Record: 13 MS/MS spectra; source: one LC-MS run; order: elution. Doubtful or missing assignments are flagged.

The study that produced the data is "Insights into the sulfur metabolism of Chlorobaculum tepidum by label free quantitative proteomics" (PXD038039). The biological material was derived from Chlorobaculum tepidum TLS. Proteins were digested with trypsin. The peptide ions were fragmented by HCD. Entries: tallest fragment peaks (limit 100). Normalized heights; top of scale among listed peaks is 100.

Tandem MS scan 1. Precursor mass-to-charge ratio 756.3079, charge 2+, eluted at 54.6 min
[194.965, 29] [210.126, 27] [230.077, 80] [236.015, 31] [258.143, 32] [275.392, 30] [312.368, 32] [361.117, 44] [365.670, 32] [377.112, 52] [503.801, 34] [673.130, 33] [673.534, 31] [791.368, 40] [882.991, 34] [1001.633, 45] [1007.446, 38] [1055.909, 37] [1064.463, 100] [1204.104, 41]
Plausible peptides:
- DNM[+15.9949]AGSEEEMVQR [probable, 90%]
Share of listed intensity explained: 38% | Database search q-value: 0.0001
Assigned peaks: 230.077 = b2 | 377.112 = b3 | 791.368 = y6 | 1007.446 = y8 | 1064.463 = y9

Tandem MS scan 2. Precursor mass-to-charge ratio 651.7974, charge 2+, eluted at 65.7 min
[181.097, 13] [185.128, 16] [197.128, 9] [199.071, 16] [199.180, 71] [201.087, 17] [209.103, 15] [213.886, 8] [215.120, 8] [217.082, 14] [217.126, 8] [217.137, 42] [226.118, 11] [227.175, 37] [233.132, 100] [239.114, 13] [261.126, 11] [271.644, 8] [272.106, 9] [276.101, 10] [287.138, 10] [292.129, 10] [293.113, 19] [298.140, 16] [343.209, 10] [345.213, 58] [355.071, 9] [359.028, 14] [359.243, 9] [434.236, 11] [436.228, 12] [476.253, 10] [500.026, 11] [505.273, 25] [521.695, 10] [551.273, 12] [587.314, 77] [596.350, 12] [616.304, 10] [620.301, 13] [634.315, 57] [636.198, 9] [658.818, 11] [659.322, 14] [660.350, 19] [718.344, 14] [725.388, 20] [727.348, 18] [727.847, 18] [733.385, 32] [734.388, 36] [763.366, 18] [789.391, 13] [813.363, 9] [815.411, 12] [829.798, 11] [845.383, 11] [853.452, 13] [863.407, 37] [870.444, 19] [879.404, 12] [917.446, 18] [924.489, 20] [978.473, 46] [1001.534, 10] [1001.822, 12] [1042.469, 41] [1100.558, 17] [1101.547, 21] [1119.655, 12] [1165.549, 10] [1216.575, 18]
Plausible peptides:
- M[+15.9949]IYQM[+15.9949]QMPTK [likely, 75%]
- M[+15.9949]IYQMQM[+15.9949]PTK [unlikely, 15%]
Assigned peaks (best match): 197.128 = b2-CH4SO | 233.132 = a2 | 261.126 = b2 | 345.213 = y3 | 476.253 = y4 | 815.411 = y7-CH4SO | 879.404 = y7 | 978.473 = y8-CH4SO | 1042.469 = y8
Apparently also in the isolation window: LLAEAHTDTQHVEAATSR, charge 3, m/z 650.66; its peaks: 227.175 = b2 | 434.236 = y4 | 505.273 = y5 | 634.315 = y6 | 733.385 = y7 | 870.444 = y8

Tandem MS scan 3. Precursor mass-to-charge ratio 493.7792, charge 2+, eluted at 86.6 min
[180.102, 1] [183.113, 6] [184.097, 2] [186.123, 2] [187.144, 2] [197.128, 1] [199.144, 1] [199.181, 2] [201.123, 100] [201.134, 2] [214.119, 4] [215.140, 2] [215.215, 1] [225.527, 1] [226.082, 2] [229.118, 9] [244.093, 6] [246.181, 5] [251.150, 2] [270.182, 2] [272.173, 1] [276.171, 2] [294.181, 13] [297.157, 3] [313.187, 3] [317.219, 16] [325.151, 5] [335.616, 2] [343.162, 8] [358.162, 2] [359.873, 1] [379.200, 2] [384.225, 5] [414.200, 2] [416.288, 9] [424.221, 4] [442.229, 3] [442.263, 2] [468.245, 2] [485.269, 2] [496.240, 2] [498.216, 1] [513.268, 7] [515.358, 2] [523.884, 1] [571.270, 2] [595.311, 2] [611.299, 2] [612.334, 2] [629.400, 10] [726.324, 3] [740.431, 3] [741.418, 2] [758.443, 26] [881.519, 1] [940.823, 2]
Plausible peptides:
- DIENVVAVK [confident, 99%]
Share of listed intensity explained: 75% | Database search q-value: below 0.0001
Assigned peaks: 186.123 = internal NV-CO | 199.144 = internal VV | 201.123 = a2 | 214.119 = internal NV | 226.082 = internal EN-H2O | 229.118 = b2 | 244.093 = internal EN | 246.181 = y2 | 270.182 = internal VVA | 313.187 = internal NVV | 317.219 = y3 | 325.151 = internal ENV-H2O | 343.162 = internal ENV | 358.162 = b3 | 384.225 = internal NVVA | 416.288 = y4 | 442.229 = internal ENVV | 485.269 = precursor-NH3^2+ | 515.358 = y5 | 571.270 = b5 | 629.400 = y6 | 740.431 = y7-H2O | 741.418 = y7-NH3 | 758.443 = y7

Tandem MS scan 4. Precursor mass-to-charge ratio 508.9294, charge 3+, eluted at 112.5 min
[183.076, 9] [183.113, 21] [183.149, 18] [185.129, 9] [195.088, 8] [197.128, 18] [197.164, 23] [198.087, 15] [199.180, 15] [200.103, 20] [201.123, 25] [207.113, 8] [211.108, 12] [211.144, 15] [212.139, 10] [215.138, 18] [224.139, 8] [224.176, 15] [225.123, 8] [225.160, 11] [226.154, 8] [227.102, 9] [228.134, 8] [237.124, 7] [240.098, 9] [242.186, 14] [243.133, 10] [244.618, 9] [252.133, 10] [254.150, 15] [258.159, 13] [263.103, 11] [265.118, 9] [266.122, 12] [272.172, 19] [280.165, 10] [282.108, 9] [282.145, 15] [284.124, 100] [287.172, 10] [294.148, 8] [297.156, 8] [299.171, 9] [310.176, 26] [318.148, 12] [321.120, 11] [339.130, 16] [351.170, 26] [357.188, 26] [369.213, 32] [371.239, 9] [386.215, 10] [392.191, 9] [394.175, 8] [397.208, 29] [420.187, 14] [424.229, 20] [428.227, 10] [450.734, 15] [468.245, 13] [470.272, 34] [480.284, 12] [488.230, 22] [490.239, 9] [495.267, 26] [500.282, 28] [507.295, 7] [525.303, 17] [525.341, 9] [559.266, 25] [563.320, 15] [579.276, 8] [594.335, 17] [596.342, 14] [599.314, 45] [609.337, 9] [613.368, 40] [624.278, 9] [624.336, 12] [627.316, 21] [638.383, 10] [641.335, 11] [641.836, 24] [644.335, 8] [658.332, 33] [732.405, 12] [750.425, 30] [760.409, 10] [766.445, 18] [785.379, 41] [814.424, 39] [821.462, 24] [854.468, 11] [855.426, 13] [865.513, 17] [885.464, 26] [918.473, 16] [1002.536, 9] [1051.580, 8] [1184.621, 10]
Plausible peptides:
- RAEIEADIM[+15.9949]AVYK [probable, 90%]
Share of listed intensity explained: 14% | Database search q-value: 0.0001
Assigned peaks: 310.176 = y2 | 357.188 = b3 | 470.272 = b4 | 480.284 = y4 | 563.320 = y5-CH4SO | 599.314 = b5 | 627.316 = y5 | 785.379 = b7 | 855.426 = y7
Apparently also in the isolation window: KLPADIAGVVAHGM[+15.9949]K, charge 3, m/z 508.28; its peaks: 242.186 = b2 | 294.148 = y2 | 351.170 = y3 | 488.230 = y4 | 525.303 = b5 | 559.266 = y5 | 638.383 = b6 | 658.332 = y6 | 766.445 = b8 | 814.424 = y8 | 865.513 = b9 | 885.464 = y9

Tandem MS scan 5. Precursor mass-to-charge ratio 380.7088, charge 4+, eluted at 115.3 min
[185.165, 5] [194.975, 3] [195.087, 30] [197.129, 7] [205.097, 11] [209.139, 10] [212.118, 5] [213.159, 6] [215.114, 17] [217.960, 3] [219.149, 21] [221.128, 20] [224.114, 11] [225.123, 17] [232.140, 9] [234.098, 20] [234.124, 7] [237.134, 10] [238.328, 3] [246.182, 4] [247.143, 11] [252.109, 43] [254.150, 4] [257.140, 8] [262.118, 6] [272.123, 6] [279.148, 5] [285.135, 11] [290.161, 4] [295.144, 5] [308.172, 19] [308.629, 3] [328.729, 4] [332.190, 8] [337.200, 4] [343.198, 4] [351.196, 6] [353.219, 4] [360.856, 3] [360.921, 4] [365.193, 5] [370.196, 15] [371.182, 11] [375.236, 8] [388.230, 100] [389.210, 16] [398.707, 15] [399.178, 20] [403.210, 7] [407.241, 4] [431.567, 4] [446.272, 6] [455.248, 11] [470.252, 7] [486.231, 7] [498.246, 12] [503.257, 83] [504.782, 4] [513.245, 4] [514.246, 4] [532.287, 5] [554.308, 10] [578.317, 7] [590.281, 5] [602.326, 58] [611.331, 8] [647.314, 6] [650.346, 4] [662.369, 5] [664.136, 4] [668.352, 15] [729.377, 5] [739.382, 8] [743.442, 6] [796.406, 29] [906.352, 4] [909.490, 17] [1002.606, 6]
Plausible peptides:
- LGGHFVLGHVDGVGR [confident, 99%]
Share of listed intensity explained: 65% | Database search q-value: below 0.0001
Assigned peaks: 185.165 = internal VL-CO | 195.087 = internal GH | 209.139 = internal HV-CO | 213.159 = internal VL | 215.114 = y2-NH3 | 219.149 = internal FV-CO | 232.140 = y2 | 237.134 = internal HV | 247.143 = internal FV | 252.109 = internal GGH | 257.140 = internal HF-CO | 272.123 = internal VDG | 285.135 = internal HF | 308.172 = internal LGH | 337.200 = a4 | 365.193 = b4 | 370.196 = y7^2+ | 388.230 = y4 | 398.707 = y8^2+ | 399.178 = internal GGHF | 407.241 = internal VLGH | 431.567 = y12^3+ | 455.248 = y9^2+ | 486.231 = y5-NH3 | 503.257 = y5 | 504.782 = y10^2+ | 578.317 = y11^2+ | 602.326 = y6 | 611.331 = b6 | 739.382 = y7 | 796.406 = y8 | 909.490 = y9

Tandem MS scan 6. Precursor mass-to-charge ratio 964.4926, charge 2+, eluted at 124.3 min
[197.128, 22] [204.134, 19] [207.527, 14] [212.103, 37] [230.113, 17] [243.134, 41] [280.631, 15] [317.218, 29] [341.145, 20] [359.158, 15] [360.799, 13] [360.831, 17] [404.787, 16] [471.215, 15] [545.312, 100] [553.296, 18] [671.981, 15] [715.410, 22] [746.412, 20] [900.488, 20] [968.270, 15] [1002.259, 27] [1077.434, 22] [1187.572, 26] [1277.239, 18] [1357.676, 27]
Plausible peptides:
- LEQTVAVGDGANDLPMLGK [probable, 90%]
Share of listed intensity explained: 56% | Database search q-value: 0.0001
Assigned peaks: 204.134 = y2 | 212.103 = internal QT-H2O | 230.113 = internal QT | 243.134 = b2 | 317.218 = y3 | 341.145 = internal EQT-H2O | 359.158 = internal EQT | 545.312 = y5 | 553.296 = b5-H2O | 1187.572 = y12 | 1357.676 = y14

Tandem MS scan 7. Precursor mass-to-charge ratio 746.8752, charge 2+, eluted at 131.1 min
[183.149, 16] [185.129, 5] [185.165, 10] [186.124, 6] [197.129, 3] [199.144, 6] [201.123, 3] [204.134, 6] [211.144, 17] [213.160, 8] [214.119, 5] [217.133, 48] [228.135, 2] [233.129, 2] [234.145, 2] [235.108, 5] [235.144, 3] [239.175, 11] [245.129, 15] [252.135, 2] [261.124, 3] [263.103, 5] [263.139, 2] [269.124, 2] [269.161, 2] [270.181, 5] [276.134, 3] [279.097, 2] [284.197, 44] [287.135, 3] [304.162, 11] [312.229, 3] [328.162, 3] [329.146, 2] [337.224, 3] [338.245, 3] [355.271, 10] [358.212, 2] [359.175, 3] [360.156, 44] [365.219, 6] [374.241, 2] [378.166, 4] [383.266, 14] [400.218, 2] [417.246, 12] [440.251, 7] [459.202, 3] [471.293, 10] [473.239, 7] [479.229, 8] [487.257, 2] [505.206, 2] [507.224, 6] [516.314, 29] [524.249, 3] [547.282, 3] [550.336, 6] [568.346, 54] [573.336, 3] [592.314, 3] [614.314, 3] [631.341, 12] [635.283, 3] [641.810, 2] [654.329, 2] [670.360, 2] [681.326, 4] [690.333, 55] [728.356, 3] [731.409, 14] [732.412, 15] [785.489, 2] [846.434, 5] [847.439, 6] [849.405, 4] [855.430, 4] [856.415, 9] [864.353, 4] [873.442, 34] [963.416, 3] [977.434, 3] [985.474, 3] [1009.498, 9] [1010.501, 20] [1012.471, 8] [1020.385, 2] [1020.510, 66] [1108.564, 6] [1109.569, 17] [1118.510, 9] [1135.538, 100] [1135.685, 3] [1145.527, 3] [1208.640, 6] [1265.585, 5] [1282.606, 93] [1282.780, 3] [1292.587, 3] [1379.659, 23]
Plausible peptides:
- IPFDFQNDVIER [confident, 99%]
Share of listed intensity explained: 62% | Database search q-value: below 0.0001
Assigned peaks: 183.149 = a2 | 185.165 = internal VI-CO | 211.144 = b2 | 213.160 = internal VI | 217.133 = internal PF-CO | 235.108 = internal FD-CO | 245.129 = internal PF | 263.103 = internal FD | 276.134 = internal FQ | 287.135 = y2-NH3 | 304.162 = y2 | 329.146 = internal NDV | 358.212 = b3 | 360.156 = internal PFD | 400.218 = y3-NH3 | 417.246 = y3 | 473.239 = b4 | 505.206 = internal DFQN | 507.224 = internal PFDF | 516.314 = y4 | 614.314 = y5-NH3 | 631.341 = y5 | 635.283 = internal PFDFQ | 641.810 = y10^2+ | 681.326 = y11-H2O^2+ | 690.333 = y11^2+ | 728.356 = y6-NH3 | 855.430 = y7-H2O | 856.415 = y7-NH3 | 873.442 = y7 | 977.434 = b8 | 1020.510 = y8 | 1118.510 = y9-NH3 | 1135.538 = y9 | 1265.585 = y10-NH3 | 1282.606 = y10 | 1379.659 = y11
Apparently also in the isolation window: VALVVYDYPPGLGK, charge 2, m/z 745.92; its peaks: 204.134 = y2 | 284.197 = b3 | 374.241 = y4 | 383.266 = b4 | 471.293 = y5 | 568.346 = y6 | 731.409 = y7 | 846.434 = y8 | 1009.498 = y9 | 1108.564 = y10

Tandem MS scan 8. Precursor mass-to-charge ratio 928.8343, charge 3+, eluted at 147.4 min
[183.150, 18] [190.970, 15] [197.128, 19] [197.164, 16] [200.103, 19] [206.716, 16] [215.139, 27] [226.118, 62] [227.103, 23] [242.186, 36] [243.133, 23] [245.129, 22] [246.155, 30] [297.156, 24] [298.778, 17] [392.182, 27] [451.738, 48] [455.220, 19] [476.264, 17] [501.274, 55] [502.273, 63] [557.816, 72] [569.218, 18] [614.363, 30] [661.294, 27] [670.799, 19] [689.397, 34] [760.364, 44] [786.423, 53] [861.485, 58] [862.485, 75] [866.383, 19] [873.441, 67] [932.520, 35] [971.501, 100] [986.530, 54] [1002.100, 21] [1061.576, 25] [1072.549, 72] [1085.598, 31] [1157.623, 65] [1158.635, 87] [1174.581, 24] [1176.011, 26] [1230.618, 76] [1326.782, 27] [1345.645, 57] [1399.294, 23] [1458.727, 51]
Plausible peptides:
- KIPEAPHEVLLVLDGTTGQNAVQQAR [confident, 99%]
Share of listed intensity explained: 46% | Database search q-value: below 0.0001
Assigned peaks: 200.103 = internal QA | 227.103 = internal PE | 242.186 = b2 | 246.155 = y2 | 451.738 = b8^2+ | 501.274 = b9^2+ | 502.273 = y4 | 557.816 = b10^2+ | 614.363 = b11^2+ | 661.294 = internal PEAPHE | 689.397 = internal PHEVLL | 786.423 = y7 | 971.501 = y9 | 1072.549 = y10 | 1230.618 = y12 | 1326.782 = b12 | 1345.645 = y13 | 1458.727 = y14

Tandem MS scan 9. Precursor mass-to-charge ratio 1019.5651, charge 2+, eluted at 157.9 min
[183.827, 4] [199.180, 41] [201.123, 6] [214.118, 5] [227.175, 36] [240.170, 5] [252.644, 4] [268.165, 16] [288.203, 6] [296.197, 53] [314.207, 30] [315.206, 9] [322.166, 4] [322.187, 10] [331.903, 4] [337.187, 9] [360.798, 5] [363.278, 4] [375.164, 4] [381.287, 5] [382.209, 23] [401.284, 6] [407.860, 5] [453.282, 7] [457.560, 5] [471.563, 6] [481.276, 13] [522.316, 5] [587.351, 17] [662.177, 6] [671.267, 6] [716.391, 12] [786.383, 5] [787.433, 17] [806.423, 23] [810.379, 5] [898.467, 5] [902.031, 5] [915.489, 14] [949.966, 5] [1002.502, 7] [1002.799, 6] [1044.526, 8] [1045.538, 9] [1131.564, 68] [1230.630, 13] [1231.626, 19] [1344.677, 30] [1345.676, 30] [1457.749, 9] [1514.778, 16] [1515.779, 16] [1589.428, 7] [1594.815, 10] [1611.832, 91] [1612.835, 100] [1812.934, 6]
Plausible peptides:
- LISLPGLNVSEQAEGEIIR [confident, 99%]
Share of listed intensity explained: 83% | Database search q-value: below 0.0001
Assigned peaks: 199.180 = a2 | 201.123 = internal IS | 214.118 = internal NV | 227.175 = b2 | 268.165 = internal LPG | 288.203 = y2 | 296.197 = b3-H2O | 314.207 = b3 | 382.209 = internal PGLN | 401.284 = y3 | 481.276 = internal PGLNV | 587.351 = y5 | 716.391 = y6 | 787.433 = y7 | 806.423 = y15^2+ | 898.467 = y8-NH3 | 915.489 = y8 | 1044.526 = y9 | 1045.538 = y9 isotope | 1131.564 = y10 | 1230.630 = y11 | 1231.626 = y11 isotope | 1344.677 = y12 | 1345.676 = y12 isotope | 1457.749 = y13 | 1514.778 = y14 | 1515.779 = y14 isotope | 1594.815 = y15-NH3 | 1611.832 = y15 | 1612.835 = y15 isotope

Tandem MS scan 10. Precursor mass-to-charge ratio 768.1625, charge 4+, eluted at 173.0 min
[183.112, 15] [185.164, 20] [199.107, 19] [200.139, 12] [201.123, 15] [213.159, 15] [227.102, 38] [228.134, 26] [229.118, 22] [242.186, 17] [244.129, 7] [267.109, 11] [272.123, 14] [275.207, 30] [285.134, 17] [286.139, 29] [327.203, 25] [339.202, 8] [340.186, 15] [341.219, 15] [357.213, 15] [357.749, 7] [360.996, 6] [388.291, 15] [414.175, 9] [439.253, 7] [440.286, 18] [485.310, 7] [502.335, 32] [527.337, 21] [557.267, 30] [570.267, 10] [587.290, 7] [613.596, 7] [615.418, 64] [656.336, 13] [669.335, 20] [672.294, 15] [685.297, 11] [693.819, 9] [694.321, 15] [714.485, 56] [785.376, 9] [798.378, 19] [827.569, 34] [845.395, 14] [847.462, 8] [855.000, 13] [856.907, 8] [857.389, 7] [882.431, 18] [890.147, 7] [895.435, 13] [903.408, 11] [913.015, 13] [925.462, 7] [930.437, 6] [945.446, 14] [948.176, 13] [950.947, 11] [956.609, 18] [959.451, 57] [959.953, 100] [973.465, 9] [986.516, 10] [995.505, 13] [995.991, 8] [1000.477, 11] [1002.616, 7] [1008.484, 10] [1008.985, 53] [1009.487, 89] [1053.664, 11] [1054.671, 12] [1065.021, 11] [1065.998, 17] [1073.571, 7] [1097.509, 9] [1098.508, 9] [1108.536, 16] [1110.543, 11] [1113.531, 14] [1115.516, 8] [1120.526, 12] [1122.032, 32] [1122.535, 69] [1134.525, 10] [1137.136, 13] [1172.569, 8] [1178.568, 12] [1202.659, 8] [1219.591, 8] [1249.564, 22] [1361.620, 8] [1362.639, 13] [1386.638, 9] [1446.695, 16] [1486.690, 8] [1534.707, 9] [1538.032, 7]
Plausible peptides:
- IDGVFHEFSTIDGVREDVPEIVLNLKK [confident, 99%]
Share of listed intensity explained: 55% | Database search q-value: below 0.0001
Assigned peaks: 201.123 = a2 | 229.118 = b2 | 272.123 = internal DGV | 275.207 = y2 | 286.139 = b3 | 327.203 = internal VLN | 340.186 = internal PEI | 341.219 = internal LNL | 357.749 = y6^2+ | 388.291 = y3 | 414.175 = internal FHE | 439.253 = internal VPEI | 440.286 = internal IVLN | 485.310 = y4-NH3 | 502.335 = y4 | 527.337 = y9^2+ | 615.418 = y5 | 669.335 = b6 | 714.485 = y6 | 798.378 = b7 | 827.569 = y7 | 855.000 = y15^2+ | 945.446 = b8 | 956.609 = y8 | 959.451 = b17^2+ | 959.953 = b17^2+ isotope | 1000.477 = b18-NH3^2+ | 1008.985 = b18^2+ | 1009.487 = b18^2+ isotope | 1053.664 = y9 | 1054.671 = y9 isotope | 1115.516 = b10-H2O | 1122.032 = b20^2+ | 1122.535 = b20^2+ isotope | 1178.568 = b21^2+ | 1219.591 = b22-NH3^2+

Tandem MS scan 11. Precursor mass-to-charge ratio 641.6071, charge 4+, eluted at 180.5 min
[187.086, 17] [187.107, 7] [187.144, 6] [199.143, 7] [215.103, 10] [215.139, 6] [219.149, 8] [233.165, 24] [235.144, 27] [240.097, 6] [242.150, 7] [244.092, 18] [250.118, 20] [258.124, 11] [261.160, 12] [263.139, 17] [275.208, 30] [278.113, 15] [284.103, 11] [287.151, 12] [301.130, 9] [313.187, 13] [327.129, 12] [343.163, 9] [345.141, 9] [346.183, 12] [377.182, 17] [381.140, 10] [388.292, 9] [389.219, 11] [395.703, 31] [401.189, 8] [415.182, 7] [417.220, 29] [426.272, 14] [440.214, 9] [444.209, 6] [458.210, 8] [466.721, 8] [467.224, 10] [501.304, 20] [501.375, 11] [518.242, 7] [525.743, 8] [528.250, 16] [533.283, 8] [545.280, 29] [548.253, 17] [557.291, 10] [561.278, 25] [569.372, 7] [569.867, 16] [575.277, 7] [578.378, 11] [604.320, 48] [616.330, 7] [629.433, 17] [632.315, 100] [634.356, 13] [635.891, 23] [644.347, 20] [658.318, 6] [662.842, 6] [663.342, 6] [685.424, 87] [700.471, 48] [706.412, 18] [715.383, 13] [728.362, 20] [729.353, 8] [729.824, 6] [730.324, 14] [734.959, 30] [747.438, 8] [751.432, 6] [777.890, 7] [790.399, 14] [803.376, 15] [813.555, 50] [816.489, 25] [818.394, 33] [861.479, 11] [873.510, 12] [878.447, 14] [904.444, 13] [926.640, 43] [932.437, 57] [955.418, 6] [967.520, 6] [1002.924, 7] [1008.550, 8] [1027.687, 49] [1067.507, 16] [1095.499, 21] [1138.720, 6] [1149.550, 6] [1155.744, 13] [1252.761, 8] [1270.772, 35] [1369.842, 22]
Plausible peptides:
- FREQAWNYVVDQTLLAQLLKK [confident, 99%]
Share of listed intensity explained: 69% | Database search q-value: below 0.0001
Assigned peaks: 187.107 = internal VD-CO | 187.144 = internal TL-CO | 199.143 = internal VV | 215.103 = internal VD | 215.139 = internal TL | 235.144 = internal YV-CO | 242.150 = internal QL | 244.092 = internal DQ | 250.118 = internal NY-CO | 258.124 = internal AW | 263.139 = internal YV | 275.208 = y2 | 278.113 = internal NY | 287.151 = b2-NH3 | 301.130 = internal WN | 313.187 = internal LAQ | 327.129 = internal DQT-H2O | 343.163 = internal VDQ | 345.141 = internal DQT | 377.182 = internal NYV | 388.292 = y3 | 401.189 = b6-NH3^2+ | 426.272 = internal LLAQ | 444.209 = internal VDQT | 458.210 = b7-NH3^2+ | 466.721 = b7^2+ | 501.375 = y4 | 533.283 = a4 | 548.253 = b8^2+ | 561.278 = b4 | 569.372 = y10-H2O^2+ | 569.867 = y10-NH3^2+ | 578.378 = y10^2+ | 604.320 = a5 | 629.433 = y5 | 632.315 = b5 | 635.891 = y11^2+ | 685.424 = y12^2+ | 700.471 = y6 | 734.959 = y13^2+ | 790.399 = a6 | 813.555 = y7 | 816.489 = y14^2+ | 818.394 = b6 | 873.510 = y15^2+ | 904.444 = a7 | 926.640 = y8 | 932.437 = b7 | 1027.687 = y9 | 1067.507 = a8 | 1095.499 = b8 | 1138.720 = y10-NH3 | 1155.744 = y10 | 1252.761 = y11-H2O | 1270.772 = y11 | 1369.842 = y12
Apparently also in the isolation window: KYITAGINFVMDEITHIDPEKK, charge 4, m/z 641.34; its peaks: 501.304 = y4 | 616.330 = y5 | 634.356 = b6 | 747.438 = b7 | 861.479 = b8 | 967.520 = y8 | 1008.550 = b9

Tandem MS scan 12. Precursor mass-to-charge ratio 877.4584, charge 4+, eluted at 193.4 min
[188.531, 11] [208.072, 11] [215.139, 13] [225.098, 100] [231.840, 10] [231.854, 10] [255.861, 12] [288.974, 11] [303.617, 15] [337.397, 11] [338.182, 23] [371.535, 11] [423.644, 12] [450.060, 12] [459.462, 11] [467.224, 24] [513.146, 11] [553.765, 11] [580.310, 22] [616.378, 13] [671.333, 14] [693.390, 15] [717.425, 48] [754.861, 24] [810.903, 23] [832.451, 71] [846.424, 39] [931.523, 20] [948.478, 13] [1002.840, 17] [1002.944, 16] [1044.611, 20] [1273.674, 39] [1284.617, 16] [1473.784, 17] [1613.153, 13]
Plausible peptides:
- SHIELLEAAYNHELAITQSINDLVDTALREK [probable, 90%]
Share of listed intensity explained: 64% | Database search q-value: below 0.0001
Assigned peaks: 215.139 = internal IT | 225.098 = b2 | 338.182 = b3 | 467.224 = b4 | 580.310 = b5 | 616.378 = y5 | 693.390 = b6 | 717.425 = y6 | 810.903 = b14^2+ | 832.451 = y7 | 846.424 = b15^2+ | 931.523 = y8 | 1044.611 = y9 | 1273.674 = y11 | 1473.784 = y13

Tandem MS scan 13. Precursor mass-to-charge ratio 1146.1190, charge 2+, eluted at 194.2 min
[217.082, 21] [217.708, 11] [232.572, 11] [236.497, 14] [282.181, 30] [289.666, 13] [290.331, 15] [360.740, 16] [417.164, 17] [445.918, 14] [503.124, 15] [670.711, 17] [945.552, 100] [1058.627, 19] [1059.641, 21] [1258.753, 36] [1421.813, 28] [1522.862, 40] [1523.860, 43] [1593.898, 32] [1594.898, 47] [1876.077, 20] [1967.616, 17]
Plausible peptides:
- TDEAPALATYSLLPIIQAFTR [probable, 90%]
Share of listed intensity explained: 69% | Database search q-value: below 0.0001
Assigned peaks: 217.082 = b2 | 282.181 = internal PAL | 417.164 = b4 | 945.552 = y8 | 1058.627 = y9 | 1258.753 = y11 | 1421.813 = y12 | 1522.862 = y13 | 1523.860 = y13 isotope | 1593.898 = y14 | 1594.898 = y14 isotope